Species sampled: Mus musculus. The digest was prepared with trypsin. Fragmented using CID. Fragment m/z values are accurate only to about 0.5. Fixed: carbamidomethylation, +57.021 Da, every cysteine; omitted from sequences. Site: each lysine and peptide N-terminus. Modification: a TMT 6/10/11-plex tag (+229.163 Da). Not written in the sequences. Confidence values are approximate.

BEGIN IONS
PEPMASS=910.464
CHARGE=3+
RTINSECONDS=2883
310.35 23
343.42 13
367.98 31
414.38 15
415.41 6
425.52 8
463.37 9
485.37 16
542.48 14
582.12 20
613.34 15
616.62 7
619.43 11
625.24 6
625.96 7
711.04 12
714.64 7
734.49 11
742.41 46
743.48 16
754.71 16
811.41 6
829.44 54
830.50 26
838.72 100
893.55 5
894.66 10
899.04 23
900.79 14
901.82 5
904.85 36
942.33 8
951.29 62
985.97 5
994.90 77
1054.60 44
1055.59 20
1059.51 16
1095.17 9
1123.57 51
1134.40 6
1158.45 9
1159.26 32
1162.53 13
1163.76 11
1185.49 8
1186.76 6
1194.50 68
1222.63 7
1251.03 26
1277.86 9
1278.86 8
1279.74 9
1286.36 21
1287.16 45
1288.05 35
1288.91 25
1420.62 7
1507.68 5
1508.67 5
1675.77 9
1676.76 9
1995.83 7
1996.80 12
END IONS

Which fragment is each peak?
y(2) +SK 463.37, y(3) +R 619.43, y(3) 2+ 310.35, y(4) +D 734.49, y(4) 2+ 367.98, y(5) 2+ +D 425.52, y(8) +PSE 1162.53, y(8) 2+ 582.12, y(9) 2+ +S 625.24, y(11) +GN 1420.62, y(11) 2+ 711.04, y(12) +S 1507.68, y(12) 2+ 754.71, y(14) +PA 1675.77, y(14) 2+ 838.72, y(16) 2+ +PQ 951.29, y(17) 2+ +S 994.90, y(21) 2+ 1158.45, y(22) 2+ +A 1194.50, b(1) +L 343.42, b(2) +A 414.38, b(3) +A 485.37, b(4) +G 542.48, b(5) +A 613.34, b(6) +E 742.41, b(7) +S 829.44, b(9) +PQ 1054.60, b(11) +PA 1222.63, b(19) 1995.83, y(15)-H2O 2+ 893.55, b(7)-H2O 811.41, y(22)-H2O 2+ or y(22)-NH3 2+ 1185.49, precursor-H2O 3+ 904.85, b(2) isotope 415.41, b(6) isotope 743.48, b(7) isotope 830.50, b(9) isotope 1055.59, y(12) isotope 1508.67, y(14) isotope 1676.76

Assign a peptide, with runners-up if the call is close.
1. LAAGAESPQPASGNSPSEDDRSK, 99%